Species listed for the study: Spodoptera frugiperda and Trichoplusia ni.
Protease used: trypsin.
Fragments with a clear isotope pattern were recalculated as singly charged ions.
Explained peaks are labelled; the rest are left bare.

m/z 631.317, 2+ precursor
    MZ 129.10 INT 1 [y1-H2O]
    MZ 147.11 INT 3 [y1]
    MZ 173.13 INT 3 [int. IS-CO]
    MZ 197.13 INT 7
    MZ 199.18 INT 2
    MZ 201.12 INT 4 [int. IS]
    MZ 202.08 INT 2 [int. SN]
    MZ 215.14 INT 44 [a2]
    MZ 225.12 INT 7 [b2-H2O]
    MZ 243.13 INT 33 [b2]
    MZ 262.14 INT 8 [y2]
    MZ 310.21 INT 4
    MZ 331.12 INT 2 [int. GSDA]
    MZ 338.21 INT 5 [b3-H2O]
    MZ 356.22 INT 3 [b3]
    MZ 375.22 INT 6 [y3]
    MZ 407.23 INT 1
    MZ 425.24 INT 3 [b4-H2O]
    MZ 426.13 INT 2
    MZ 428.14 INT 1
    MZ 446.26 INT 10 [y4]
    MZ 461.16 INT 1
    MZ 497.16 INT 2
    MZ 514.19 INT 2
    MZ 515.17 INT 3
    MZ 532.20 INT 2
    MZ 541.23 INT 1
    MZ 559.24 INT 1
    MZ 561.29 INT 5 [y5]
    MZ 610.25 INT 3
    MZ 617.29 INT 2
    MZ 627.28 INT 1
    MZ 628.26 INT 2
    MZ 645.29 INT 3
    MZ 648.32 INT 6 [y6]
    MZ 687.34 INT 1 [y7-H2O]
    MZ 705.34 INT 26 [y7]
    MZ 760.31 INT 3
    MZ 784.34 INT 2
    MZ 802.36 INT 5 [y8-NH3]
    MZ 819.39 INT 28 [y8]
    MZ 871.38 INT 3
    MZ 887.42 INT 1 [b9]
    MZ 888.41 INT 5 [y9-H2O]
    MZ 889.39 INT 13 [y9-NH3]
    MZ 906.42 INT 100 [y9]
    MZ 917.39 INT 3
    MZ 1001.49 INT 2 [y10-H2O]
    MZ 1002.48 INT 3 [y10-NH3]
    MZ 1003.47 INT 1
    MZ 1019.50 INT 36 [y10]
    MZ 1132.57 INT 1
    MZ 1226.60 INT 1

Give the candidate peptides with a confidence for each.
ELISNGSDALDK (0.99)